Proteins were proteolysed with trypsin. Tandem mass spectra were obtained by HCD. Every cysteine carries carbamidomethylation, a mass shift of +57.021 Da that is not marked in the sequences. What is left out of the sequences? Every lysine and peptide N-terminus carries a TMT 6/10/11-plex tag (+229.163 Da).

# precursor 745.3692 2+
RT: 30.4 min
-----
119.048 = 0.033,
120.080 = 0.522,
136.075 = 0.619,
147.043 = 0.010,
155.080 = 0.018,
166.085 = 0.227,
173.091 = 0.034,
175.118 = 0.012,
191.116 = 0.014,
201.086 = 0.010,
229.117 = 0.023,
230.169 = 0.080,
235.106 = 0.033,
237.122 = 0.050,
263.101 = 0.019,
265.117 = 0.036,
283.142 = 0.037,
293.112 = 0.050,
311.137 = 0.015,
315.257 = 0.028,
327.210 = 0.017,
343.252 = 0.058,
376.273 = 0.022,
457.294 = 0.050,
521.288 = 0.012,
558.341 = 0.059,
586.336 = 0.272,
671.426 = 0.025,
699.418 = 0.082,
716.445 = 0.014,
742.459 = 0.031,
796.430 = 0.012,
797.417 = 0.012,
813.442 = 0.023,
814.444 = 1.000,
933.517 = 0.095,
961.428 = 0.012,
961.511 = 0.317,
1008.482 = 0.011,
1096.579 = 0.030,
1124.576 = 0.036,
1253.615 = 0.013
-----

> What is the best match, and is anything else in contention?
#1 LNEIDFYEAF, 99%

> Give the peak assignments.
{"y1": 166.085, "y2": 237.122, "b1": 343.252, "b2": 457.294, "b3": 586.336, "b4": 699.418, "b5": 814.444, "b6": 961.511, "b7": 1124.576, "b8": 1253.615, "b5-H2O": 796.430, "b5-NH3": 797.417, "a1": 315.257, "a3": 558.341, "a4": 671.426, "a6": 933.517, "a7": 1096.579, "internal EA-CO": 173.091, "internal EA": 201.086, "internal ID": 229.117, "internal DF-CO": 235.106, "internal DF": 263.101, "internal YE-CO": 265.117, "internal FY-CO": 283.142, "internal YE": 293.112, "internal FY": 311.137, "F immonium": 120.080, "Y immonium": 136.075, "tag ion": 230.169}

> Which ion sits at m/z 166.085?
Ion: y1. m/z: 166.085. Corresponds to the last residue (F), charge 1+.